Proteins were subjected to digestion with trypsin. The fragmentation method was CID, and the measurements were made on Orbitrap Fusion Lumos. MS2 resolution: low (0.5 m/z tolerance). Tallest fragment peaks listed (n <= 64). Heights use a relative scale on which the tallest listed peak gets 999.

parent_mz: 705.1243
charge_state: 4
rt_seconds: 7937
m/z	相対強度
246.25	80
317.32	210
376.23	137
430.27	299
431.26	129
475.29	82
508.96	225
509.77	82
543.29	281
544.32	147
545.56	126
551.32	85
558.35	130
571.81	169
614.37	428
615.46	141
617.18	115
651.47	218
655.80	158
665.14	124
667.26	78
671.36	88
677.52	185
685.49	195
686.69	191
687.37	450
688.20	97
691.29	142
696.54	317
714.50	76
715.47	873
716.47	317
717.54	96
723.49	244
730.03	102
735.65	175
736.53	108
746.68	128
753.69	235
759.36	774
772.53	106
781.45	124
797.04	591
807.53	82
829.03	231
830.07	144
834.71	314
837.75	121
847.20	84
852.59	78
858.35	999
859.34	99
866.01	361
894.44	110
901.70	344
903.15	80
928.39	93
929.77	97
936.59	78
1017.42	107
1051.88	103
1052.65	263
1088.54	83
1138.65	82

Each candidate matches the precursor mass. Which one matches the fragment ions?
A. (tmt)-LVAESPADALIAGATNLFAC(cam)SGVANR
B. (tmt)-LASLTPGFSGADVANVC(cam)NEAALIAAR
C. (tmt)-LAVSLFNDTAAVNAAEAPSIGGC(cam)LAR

The peptide is (tmt)-LASLTPGFSGADVANVC(cam)NEAALIAAR (B).

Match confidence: 99%
Annotation: 246.25 y2, 317.32 y3, 430.27 y4, 543.29 y5, 614.37 y6 or b4, 651.47 y12 2+, 685.49 y7, 714.50 b13-H2O 2+, 715.47 b5, 716.47 b5 13C, 723.49 b13 2+, 759.36 b14 2+, 852.59 b7-NH3, 858.35 y17 2+, 901.70 y18 2+, 928.39 y9, 936.59 b17-H2O 2+, 1051.88 y21 2+, 1088.54 y10